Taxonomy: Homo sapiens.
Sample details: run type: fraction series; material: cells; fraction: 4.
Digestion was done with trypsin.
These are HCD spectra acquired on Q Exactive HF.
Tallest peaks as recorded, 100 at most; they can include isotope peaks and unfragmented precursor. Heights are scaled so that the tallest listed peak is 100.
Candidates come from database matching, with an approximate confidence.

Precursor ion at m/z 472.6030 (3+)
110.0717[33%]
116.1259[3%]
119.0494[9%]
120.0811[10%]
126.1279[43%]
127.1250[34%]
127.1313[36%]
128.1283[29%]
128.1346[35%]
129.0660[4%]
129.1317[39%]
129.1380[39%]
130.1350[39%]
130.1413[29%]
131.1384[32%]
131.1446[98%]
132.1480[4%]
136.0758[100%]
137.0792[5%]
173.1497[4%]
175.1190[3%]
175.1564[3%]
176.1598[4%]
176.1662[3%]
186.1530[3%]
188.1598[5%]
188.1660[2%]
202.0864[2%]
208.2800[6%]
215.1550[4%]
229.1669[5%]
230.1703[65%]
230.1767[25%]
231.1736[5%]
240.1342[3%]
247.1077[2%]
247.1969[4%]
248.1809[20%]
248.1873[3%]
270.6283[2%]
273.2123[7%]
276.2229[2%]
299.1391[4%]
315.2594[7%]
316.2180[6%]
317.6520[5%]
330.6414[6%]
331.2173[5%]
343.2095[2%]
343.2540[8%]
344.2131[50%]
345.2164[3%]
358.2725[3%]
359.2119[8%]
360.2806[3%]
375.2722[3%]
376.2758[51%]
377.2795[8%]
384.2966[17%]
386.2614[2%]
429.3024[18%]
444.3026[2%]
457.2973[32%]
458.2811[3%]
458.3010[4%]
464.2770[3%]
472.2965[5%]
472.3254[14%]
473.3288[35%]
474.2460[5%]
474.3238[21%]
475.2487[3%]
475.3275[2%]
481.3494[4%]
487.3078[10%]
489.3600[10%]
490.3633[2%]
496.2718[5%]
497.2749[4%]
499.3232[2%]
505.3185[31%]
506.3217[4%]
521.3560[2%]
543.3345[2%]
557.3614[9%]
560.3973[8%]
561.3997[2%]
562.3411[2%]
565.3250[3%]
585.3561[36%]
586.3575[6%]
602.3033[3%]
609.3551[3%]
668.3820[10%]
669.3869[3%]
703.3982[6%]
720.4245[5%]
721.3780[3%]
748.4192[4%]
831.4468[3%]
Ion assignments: 136.0758 -> immonium Y, 131.1446 -> reporter ion, 230.1703 -> intact tag, 376.2758 -> y1, 344.2131 -> b1, 126.1279 -> reporter ion, 129.1380 -> reporter ion, 130.1350 -> reporter ion, 129.1317 -> reporter ion, 585.3561 -> b3, 127.1313 -> reporter ion, 128.1346 -> reporter ion, 127.1250 -> reporter ion, 131.1384 -> reporter ion, 457.2973 -> b2, 505.3185 -> y2, 130.1413 -> reporter ion, 128.1283 -> reporter ion, 429.3024 -> a2, 668.3820 -> y3, 487.3078 -> y2-H2O, 557.3614 -> a3, 377.2795 -> y1 isotope, 586.3575 -> b3 isotope, 316.2180 -> a1, 137.0792 -> immonium Y isotope, 231.1736 -> intact tag isotope, 720.4245 -> a4, 132.1480 -> reporter ion isotope, 506.3217 -> y2 isotope, 458.3010 -> b2 isotope, 748.4192 -> b4, 345.2164 -> b1 isotope, 831.4468 -> y4, 669.3869 -> y3 isotope
Putative IDs:
- (+229.16)-NIQYYEK(+229.16): confident, 99%
Calculated mass: 1414.7862 Da | Precursor error: +0.7 ppm | Backbone bonds with an ion: 6 of 6 | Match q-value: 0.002 | Protein match: Sorting nexin-30 (SNX30, Q5VWJ9) | Residues: 412-418 | Species: Homo sapiens | Precursor neutral mass: 1414.787 Da | Order not shown by the fragments: none